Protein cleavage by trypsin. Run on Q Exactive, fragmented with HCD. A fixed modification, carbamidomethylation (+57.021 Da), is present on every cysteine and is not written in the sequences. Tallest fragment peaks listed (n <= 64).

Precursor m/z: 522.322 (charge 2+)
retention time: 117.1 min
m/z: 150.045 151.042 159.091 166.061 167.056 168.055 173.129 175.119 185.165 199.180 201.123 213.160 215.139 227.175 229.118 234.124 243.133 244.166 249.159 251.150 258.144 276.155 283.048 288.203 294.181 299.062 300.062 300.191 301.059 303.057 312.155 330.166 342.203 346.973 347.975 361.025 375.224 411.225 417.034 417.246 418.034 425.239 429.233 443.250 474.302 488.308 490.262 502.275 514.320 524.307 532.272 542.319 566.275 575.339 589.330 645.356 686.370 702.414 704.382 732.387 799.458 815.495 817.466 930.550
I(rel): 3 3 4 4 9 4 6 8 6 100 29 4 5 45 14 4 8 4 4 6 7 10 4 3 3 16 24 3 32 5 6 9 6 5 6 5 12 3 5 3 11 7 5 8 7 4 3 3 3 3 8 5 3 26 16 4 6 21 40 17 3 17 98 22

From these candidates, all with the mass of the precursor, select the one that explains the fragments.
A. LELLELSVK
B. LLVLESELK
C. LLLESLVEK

Option C, LLLESLVEK. b and y ions that find a matching peak: 3 for A, 3 for B and 8 for C.

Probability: 99%
Annotated peaks:
| m/z | ion |
|---|---|
| 276.16 | y(2) +EK |
| 375.22 | y(3) +V |
| 488.31 | y(4) +L |
| 575.34 | y(5) +S |
| 704.38 | y(6) +E |
| 817.47 | y(7) +L |
| 930.55 | y(8) +L |
| 227.18 | b(2) +LL |
| 258.14 | y(2)-18 |
| 686.37 | y(6)-18 |
| 799.46 | y(7)-18 |
| 199.18 | a(2) |
| 173.13 | internal-SL-28 |
| 185.17 | internal-LV-28 |
| 201.12 | internal-SL |
| 213.16 | internal-LV |
| 215.14 | internal-LE-28 |
| 229.12 | internal-VE |
| 243.13 | internal-LE |
| 300.19 | internal-SLV |
| 312.16 | internal-LES-18 |
| 330.17 | internal-LES |
| 342.20 | internal-LVE |
| 429.23 | internal-ESLV |
| 443.25 | internal-LLES |